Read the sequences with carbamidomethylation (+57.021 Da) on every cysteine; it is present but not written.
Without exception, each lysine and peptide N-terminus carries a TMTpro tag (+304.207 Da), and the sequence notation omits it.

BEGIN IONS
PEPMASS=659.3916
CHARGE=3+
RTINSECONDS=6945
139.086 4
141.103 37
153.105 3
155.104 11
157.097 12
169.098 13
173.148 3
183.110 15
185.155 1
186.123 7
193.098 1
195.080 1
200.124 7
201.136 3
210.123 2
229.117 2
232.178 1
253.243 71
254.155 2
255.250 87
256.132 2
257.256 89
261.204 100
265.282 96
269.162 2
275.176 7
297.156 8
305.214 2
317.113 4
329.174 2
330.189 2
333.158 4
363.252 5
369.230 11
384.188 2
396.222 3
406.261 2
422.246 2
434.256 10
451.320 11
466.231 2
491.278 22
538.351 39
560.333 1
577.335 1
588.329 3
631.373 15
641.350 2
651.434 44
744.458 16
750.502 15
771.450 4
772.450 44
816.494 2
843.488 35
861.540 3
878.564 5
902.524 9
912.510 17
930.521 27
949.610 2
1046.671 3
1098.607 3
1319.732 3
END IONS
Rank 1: EGPALASPAQVLSK
Probability correct: 99%
Mods: only the fixed ones; Molecular formula: C76[13C]14H152N18[15N]4O26; Calculated mass: 1975.1599 Da; Precursor mass error: -3.5 ppm; Observed mass: 1975.153 Da; Order not shown by the fragments: A4-L5, P8-A9
Fragment ions:
m/z 297.16: PAQ internal
m/z 305.21: whole tag
m/z 384.19: SPAQ internal
m/z 396.22: PAQV internal
m/z 406.26: a_1
m/z 434.26: b_1
m/z 451.32: y_1
m/z 491.28: b_2
m/z 538.35: y_2
m/z 560.33: a_3
m/z 588.33: b_3
m/z 641.35: b_4-H2O
m/z 651.43: y_3
m/z 744.46: a_5
m/z 750.50: y_4
m/z 772.45: b_5
m/z 843.49: b_6
m/z 861.54: y_5-NH3
m/z 878.56: y_5
m/z 902.52: a_7
m/z 912.51: b_7-H2O
m/z 930.52: b_7
m/z 1098.61: b_9

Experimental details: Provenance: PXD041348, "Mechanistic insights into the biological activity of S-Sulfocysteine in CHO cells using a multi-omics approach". Material from Cricetulus griseus was analysed. Sample conditions: run type: fraction series; strain: CHO-K1 GS; material: cells; extract: tryptic peptides, high pH reversed-phase fraction; fraction: fraction 3. The proteins were cleaved with trypsin. These spectra were measured on timsTOF Pro.